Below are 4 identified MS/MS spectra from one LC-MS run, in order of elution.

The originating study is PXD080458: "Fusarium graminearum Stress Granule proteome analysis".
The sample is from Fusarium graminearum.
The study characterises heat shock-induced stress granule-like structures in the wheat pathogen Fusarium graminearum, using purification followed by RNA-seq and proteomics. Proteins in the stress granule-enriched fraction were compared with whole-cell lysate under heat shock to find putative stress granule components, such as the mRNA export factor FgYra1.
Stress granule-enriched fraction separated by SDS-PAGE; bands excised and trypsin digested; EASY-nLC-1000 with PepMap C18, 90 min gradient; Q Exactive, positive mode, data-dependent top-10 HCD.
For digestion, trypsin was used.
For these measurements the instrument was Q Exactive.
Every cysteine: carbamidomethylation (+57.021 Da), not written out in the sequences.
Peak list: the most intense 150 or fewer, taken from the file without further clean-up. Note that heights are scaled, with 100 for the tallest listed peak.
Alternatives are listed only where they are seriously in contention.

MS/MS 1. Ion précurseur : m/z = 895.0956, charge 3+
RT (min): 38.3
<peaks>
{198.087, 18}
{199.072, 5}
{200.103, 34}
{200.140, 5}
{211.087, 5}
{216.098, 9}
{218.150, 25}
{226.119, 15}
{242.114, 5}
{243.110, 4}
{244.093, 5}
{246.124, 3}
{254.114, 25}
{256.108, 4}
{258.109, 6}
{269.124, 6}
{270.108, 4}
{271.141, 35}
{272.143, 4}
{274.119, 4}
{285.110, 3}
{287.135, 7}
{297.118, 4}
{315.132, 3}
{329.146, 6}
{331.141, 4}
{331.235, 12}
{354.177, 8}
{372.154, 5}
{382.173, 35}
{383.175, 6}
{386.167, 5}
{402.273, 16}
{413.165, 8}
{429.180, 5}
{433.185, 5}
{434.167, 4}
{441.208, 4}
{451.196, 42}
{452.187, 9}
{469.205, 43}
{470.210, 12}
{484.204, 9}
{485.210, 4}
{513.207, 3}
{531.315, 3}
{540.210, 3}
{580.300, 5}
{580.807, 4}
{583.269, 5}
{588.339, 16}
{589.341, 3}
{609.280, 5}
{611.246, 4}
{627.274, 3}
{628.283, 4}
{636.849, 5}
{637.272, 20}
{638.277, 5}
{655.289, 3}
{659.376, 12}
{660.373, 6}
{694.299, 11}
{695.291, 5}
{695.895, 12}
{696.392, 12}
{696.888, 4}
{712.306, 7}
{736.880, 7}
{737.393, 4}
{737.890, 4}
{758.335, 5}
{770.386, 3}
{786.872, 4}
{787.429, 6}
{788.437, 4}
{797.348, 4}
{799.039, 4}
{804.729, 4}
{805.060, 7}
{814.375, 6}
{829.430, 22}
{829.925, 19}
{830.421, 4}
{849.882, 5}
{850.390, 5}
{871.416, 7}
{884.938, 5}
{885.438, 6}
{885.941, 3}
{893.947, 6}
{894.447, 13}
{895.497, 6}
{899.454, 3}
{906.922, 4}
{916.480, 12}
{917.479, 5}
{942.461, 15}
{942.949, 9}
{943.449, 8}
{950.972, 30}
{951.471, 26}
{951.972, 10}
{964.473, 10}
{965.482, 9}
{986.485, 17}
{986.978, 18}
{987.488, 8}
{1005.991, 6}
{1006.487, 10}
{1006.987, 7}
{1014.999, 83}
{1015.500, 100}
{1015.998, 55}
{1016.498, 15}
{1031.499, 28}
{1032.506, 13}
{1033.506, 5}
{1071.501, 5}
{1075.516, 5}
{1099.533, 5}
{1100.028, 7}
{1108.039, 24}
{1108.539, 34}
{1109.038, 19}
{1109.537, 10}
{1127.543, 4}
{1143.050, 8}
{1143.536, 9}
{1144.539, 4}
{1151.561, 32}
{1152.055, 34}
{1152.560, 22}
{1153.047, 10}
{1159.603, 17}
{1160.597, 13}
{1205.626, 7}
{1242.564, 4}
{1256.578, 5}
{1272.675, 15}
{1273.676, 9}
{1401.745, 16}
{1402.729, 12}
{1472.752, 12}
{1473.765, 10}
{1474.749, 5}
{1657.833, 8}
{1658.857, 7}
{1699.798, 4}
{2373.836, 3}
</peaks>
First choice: (pyro)-QAAQSWGANEGQAELKDEQAGEAIAK, probability 0.99
Modified residues: cyclisation to pyroglutamate on the N-terminus; Formula: C113H175N33O43; Calculated monoisotopic mass: 2682.2522 Da; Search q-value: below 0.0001; Species: Gibberella zeae
Annotated peaks: int(QS-H2O) 198.087, int(AQ) 200.103, y(2)-H2O 200.140, int(QS) 216.098, y(2) 218.150, a(3) 226.119, int(GAN) 243.110, int(NE) 244.093, int(SW-CO) 246.124, b(3) 254.114, int(SW-H2O) 256.108, int(EQ) 258.109, int(AQS-H2O) 269.124, int(AAQ) 271.141, int(AAQ) iso1 272.143, int(SW) 274.119, int(AQS) 287.135, int(ANE-H2O) 297.118, int(ANE) 315.132, int(QAE) 329.146, int(SWG) 331.141, y(3) 331.235, a(4) 354.177, int(GANE) 372.154, b(4) 382.173, b(4) iso1 383.175, int(EGQA) 386.167, y(4) 402.273, a(5) 441.208, b(5)-H2O 451.196, b(5)-NH3 452.187, b(5) 469.205, b(5) iso1 470.210, y(5) 531.315, y(11)(2+) 580.300, y(11)(2+) iso1 580.807, y(6) 588.339, y(6) iso1 589.341, y(12)(2+) 636.849, b(6)-H2O 637.272, b(6)-H2O iso1 638.277, b(6) 655.289, y(7) 659.376, b(7)-H2O 694.299, b(7)-NH3 695.291, b(7) 712.306, y(14)(2+) 736.880, y(8) 787.429, y(8) iso1 788.437, y(16)(2+) 829.430, y(16)(2+) iso1 829.925, y(16)(2+) iso2 830.421, y(17)-H2O(2+) 884.938, y(17)-H2O(2+) iso1 885.438, y(17)-H2O(2+) iso2 885.941, y(9)-NH3 899.454, y(9) 916.480, y(9) iso1 917.479, y(18)-NH3(2+) 942.461, y(18)(2+) 950.972, y(18)(2+) iso1 951.471, y(18)(2+) iso2 951.972, y(19)(2+) 986.485, y(19)(2+) iso1 986.978, y(19)(2+) iso2 987.488, y(20)-H2O(2+) 1005.991, y(20)-NH3(2+) 1006.487, y(20)-NH3(2+) iso1 1006.987, y(20)(2+) 1014.999, y(20)(2+) iso1 1015.500, y(20)(2+) iso2 1015.998, y(20)(2+) iso3 1016.498, y(10) 1031.499, y(10) iso1 1032.506, y(10) iso2 1033.506, y(21)-NH3(2+) 1099.533, y(21)-NH3(2+) iso1 1100.028, y(21)(2+) 1108.039, y(21)(2+) iso1 1108.539, y(21)(2+) iso2 1109.038, y(21)(2+) iso3 1109.537, y(22)-NH3(2+) 1143.050, y(22)(2+) 1151.561, y(22)(2+) iso1 1152.055, y(22)(2+) iso2 1152.560, y(11) 1159.603, y(11) iso1 1160.597, y(24)-NH3(2+) 1242.564, y(12) 1272.675, y(12) iso1 1273.676, y(13) 1401.745, y(14) 1472.752, y(14) iso1 1473.765, y(16) 1657.833

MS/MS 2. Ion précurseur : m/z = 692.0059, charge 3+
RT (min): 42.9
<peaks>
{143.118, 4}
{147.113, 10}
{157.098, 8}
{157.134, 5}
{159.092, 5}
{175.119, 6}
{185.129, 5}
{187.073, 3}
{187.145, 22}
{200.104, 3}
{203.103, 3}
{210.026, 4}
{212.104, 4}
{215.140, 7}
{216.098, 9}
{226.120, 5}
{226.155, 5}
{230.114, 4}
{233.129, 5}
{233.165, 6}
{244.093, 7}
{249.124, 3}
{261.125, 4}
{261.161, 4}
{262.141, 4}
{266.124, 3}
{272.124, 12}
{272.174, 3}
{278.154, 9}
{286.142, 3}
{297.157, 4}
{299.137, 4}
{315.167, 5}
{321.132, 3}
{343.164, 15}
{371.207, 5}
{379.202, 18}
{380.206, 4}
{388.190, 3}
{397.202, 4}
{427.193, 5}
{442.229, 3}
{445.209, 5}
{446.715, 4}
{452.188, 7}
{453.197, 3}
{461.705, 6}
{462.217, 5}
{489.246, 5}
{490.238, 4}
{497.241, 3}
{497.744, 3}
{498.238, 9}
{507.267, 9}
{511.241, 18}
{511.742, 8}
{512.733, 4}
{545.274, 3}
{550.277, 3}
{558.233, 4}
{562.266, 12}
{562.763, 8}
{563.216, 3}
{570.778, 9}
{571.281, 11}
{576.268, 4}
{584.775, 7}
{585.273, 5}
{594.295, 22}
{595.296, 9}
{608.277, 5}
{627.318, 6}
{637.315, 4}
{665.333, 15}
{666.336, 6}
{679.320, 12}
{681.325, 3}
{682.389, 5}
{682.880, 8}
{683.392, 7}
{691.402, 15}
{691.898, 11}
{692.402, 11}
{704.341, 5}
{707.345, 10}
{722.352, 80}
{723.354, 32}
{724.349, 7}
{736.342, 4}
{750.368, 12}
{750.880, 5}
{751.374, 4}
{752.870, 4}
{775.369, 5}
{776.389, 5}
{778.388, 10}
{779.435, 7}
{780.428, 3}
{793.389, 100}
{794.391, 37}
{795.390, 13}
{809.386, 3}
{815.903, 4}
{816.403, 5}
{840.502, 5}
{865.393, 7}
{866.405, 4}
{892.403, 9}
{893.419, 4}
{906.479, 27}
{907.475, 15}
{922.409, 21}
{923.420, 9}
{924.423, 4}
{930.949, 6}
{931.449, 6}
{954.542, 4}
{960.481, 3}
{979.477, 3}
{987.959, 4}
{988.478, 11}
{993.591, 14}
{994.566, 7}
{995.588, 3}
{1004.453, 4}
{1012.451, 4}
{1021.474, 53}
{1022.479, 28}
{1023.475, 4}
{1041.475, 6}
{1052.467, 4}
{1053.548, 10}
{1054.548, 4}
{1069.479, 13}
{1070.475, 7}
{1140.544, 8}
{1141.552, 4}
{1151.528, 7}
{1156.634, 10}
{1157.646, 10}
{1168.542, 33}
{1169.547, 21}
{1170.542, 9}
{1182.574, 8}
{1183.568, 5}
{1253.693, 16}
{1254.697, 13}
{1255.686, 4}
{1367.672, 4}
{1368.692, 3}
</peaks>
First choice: VGDAVQHANEFLAGASQTMK, probability 0.99
Modified residues: none; Formula: C88H140N26O30S; Calculated monoisotopic mass: 2072.9949 Da; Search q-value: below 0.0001
Annotated peaks: y(1) 147.113, b(2) 157.098, int(LA-CO) 157.134, int(LA) 185.129, int(DA) 187.073, int(AGA) 200.104, int(QT-H2O) 212.104, int(SQ) 216.098, int(QT) 230.114, int(FL-CO) 233.165, int(NE) 244.093, y(2)-NH3 261.125, int(FL) 261.161, int(QH) 266.124, b(3) 272.124, y(2) 278.154, int(DAV) 286.142, a(4) 315.167, b(4) 343.164, y(3) 379.202, y(3) iso1 380.206, y(8)-H2O(2+) 388.190, y(8)(2+) 397.202, b(5) 442.229, b(9)(2+) 446.715, int(HANE) 452.188, y(4)-H2O 489.246, y(4)-NH3 490.238, y(4) 507.267, b(10)(2+) 511.241, b(10)(2+) iso1 511.742, b(11)-NH3(2+) 576.268, b(11)(2+) 584.775, b(11)(2+) iso1 585.273, y(5) 594.295, y(5) iso1 595.296, y(6) 665.333, y(6) iso1 666.336, y(7)-H2O 704.341, b(7) 707.345, y(7) 722.352, y(7) iso1 723.354, y(14)(2+) 752.870, y(8)-H2O 775.369, b(8) 778.388, y(8) 793.389, y(8) iso1 794.391, y(8) iso2 795.390, y(9) 906.479, y(9) iso1 907.475, y(19)-NH3(2+) 979.477, y(19)(2+) 987.959, b(10)-NH3 1004.453, b(10) 1021.474, b(10) iso1 1022.479, b(10) iso2 1023.475, y(10) 1053.548, y(10) iso1 1054.548, a(11) 1140.544, a(11) iso1 1141.552, b(11)-NH3 1151.528, b(11) 1168.542, b(11) iso1 1169.547, b(11) iso2 1170.542, y(11) 1182.574, y(11) iso1 1183.568, y(13) 1367.672

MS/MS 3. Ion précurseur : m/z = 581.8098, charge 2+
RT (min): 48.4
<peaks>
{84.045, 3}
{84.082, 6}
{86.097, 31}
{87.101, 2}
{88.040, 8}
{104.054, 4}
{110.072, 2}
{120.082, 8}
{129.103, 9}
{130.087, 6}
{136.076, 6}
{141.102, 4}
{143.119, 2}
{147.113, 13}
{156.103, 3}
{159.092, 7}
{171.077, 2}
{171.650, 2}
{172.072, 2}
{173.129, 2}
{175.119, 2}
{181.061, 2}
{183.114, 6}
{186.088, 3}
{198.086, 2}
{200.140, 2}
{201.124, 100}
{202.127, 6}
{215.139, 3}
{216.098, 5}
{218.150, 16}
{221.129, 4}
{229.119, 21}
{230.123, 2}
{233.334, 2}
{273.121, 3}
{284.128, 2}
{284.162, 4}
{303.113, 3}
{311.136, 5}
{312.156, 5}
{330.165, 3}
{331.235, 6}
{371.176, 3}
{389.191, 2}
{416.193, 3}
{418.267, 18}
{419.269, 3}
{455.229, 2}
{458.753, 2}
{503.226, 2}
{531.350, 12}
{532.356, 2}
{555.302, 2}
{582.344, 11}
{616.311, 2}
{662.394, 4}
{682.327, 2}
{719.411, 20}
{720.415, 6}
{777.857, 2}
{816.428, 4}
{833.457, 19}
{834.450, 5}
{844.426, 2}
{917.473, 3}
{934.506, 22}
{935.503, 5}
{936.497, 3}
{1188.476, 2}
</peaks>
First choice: DLTNGMLSLAK, probability 0.99
Modified residues: none; Formula: C49H87N13O17S; Calculated monoisotopic mass: 1161.6064 Da; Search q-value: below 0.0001; Species: Gibberella zeae
Annotated peaks: immonium K-NH3 84.082, immonium L/I 86.097, immonium L/I iso1 87.101, a(1) 88.040, immonium M 104.054, y(1)-H2O 129.103, y(1)-NH3 130.087, y(1) 147.113, int(NG) 172.072, int(TN-H2O) 198.086, y(2)-H2O 200.140, a(2) 201.124, a(2) iso1 202.127, int(LT) 215.139, int(TN) 216.098, y(2) 218.150, b(2) 229.119, b(2) iso1 230.123, int(TNG) 273.121, int(NGM) 303.113, b(3)-H2O 312.156, b(3) 330.165, y(3) 331.235, y(4) 418.267, y(4) iso1 419.269, y(9)-H2O(2+) 458.753, y(5) 531.350, y(5) iso1 532.356, y(6) 662.394, y(7) 719.411, y(7) iso1 720.415, y(8)-NH3 816.428, y(8) 833.457, y(9)-NH3 917.473, y(9) 934.506, y(9) iso1 935.503

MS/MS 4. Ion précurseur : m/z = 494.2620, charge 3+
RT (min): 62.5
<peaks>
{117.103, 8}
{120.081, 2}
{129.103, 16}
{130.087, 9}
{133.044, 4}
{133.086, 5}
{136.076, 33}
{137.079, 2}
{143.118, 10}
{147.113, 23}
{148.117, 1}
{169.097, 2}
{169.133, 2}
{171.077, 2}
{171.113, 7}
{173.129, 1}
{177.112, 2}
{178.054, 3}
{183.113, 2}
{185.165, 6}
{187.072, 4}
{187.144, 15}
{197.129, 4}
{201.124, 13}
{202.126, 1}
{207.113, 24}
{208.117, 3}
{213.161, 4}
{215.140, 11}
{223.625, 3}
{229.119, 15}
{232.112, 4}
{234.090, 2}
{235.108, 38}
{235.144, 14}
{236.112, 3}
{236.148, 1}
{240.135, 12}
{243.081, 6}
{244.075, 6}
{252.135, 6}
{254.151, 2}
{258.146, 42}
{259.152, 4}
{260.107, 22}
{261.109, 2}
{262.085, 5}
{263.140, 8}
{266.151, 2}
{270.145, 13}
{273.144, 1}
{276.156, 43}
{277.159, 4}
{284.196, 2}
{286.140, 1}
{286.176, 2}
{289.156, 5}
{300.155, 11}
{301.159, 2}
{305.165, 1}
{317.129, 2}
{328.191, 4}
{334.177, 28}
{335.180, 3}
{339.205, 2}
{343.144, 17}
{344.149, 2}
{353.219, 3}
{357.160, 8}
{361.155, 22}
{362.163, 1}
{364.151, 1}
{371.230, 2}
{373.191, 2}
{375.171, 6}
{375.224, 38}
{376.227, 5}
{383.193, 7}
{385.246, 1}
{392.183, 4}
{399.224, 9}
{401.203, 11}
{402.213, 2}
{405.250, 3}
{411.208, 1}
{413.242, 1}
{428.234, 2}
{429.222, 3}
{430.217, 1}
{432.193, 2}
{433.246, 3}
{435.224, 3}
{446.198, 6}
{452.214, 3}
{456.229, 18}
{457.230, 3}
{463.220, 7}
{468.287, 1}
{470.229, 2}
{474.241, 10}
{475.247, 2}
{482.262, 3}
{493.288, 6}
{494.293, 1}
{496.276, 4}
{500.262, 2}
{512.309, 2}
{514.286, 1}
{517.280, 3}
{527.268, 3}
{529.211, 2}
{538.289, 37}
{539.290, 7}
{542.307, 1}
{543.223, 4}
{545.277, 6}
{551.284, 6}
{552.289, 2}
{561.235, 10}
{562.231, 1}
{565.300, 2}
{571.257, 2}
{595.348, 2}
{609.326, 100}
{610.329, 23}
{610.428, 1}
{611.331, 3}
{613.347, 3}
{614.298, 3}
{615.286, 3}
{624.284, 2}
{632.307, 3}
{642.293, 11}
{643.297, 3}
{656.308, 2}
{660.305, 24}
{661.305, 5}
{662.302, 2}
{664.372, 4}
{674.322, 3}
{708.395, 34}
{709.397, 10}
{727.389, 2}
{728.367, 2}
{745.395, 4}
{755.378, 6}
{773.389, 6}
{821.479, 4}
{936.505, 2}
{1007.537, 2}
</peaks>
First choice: VCTIADLVAYVEK, probability 0.99
Modified residues: only the fixed ones; Formula: C66H109N15O21S; Calculated monoisotopic mass: 1479.7643 Da; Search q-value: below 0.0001; Species: Gibberella zeae
Annotated peaks: y(1)-H2O 129.103, y(1)-NH3 130.087, immonium C(cam) 133.044, immonium Y 136.076, immonium Y iso1 137.079, int(VA-CO) 143.118, y(1) 147.113, y(1) iso1 148.117, int(VA) 171.113, int(LV-CO) 185.165, int(AD) 187.072, int(TI-CO) 187.144, int(TI-H2O) 197.129, int(DL-CO) 201.124, int(DL-CO) iso1 202.126, int(AY-CO) 207.113, int(AY-CO) iso1 208.117, int(LV) 213.161, int(TI) 215.140, int(DL) 229.119, a(2) 232.112, int(CT-CO) 234.090, int(AY) 235.108, int(YV-CO) 235.144, int(AY) iso1 236.112, int(YV-CO) iso1 236.148, int(CT-H2O) 244.075, y(2)-H2O 258.146, b(2) 260.107, b(2) iso1 261.109, int(CT) 262.085, int(YV) 263.140, y(2) 276.156, y(2) iso1 277.159, int(LVA) 284.196, int(TIA) 286.176, int(IAD) 300.155, int(IAD) iso1 301.159, y(5)(2+) 305.165, int(VAY) 334.177, int(VAY) iso1 335.180, b(3)-H2O 343.144, b(3)-H2O iso1 344.149, int(CTI-H2O) 357.160, b(3) 361.155, int(CTI) 375.171, y(3) 375.224, y(3) iso1 376.227, int(YVE) 392.183, int(ADLV) 399.224, int(TIAD) 401.203, int(IADL) 413.242, int(VAYV) 433.246, b(4)-H2O 456.229, b(4)-H2O iso1 457.230, int(AYVE) 463.220, b(4) 474.241, b(4) iso1 475.247, a(5) 517.280, b(5)-H2O 527.268, y(4) 538.289, y(4) iso1 539.290, b(5) 545.277, y(5) 609.326, y(5) iso1 610.329, y(5) iso2 611.331, a(6) 632.307, b(6)-H2O 642.293, b(6)-H2O iso1 643.297, b(6) 660.305, b(6) iso1 661.305, y(6) 708.395, y(6) iso1 709.397, a(7) 745.395, b(7)-H2O 755.378, b(7) 773.389, y(7) 821.479, y(8) 936.505, y(9) 1007.537